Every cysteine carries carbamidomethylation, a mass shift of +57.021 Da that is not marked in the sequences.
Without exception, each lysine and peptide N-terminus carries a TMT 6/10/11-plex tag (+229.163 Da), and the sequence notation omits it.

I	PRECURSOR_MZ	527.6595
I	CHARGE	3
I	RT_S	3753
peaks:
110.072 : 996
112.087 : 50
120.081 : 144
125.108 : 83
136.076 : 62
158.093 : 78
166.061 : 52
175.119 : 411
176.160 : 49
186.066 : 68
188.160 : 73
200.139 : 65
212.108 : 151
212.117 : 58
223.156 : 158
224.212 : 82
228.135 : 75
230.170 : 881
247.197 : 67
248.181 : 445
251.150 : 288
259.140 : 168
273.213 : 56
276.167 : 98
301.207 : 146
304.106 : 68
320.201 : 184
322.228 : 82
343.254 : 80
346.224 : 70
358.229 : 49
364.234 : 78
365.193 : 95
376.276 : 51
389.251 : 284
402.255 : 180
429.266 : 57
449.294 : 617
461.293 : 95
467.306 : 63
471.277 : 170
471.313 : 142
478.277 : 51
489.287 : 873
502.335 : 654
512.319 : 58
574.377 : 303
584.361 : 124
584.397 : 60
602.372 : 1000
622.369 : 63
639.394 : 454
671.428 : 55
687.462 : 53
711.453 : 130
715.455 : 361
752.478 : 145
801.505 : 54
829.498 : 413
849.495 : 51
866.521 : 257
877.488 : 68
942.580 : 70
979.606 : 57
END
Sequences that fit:
1. ATSLINLHLLTR, probability 99%
Mods: only the fixed ones | Elemental formula: C68[13C]4H126N19[15N]O19 | Calculated monoisotopic mass: 1579.9613 Da | Error: -2.9 ppm | Bond coverage: 11 of 11 | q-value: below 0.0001 | Observed mass: 1579.957 Da | Residues whose order the peaks leave open: none
Marked peaks:
imm. H: 110.072
imm. R-NH3: 112.087
y1-NH3: 158.093
y1: 175.119
int IN-CO: 200.139
int LH-CO: 223.156
int IN: 228.135
whole tag: 230.170
int LH: 251.150
y2-NH3: 259.140
a1: 273.213
y2: 276.167
b1: 301.207
y5^2: 320.201
int LHL: 364.234
int NLH: 365.193
y3: 389.251
b2: 402.255
a3: 461.293
b3-H2O: 471.277
int INLH: 478.277
b3: 489.287
y4: 502.335
a4: 574.377
b4-H2O: 584.361
b4: 602.372
y5-NH3: 622.369
y5: 639.394
a5: 687.462
b5: 715.455
y6: 752.478
a6: 801.505
b6: 829.498
y7-NH3: 849.495
y7: 866.521
b7: 942.580
y8: 979.606

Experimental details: The sample was taken from Synechococcus elongatus PCC 7942 = FACHB-805. Conditions of this sample: strain: PCC 7942; method: TMT labelling, nanoLC-MS/MS Q Exactive HF-X, HCD DDA; mixed conditions: uninduced, 2 h induced, 4 h induced degron system (3 replicates each). The digest was prepared with trypsin.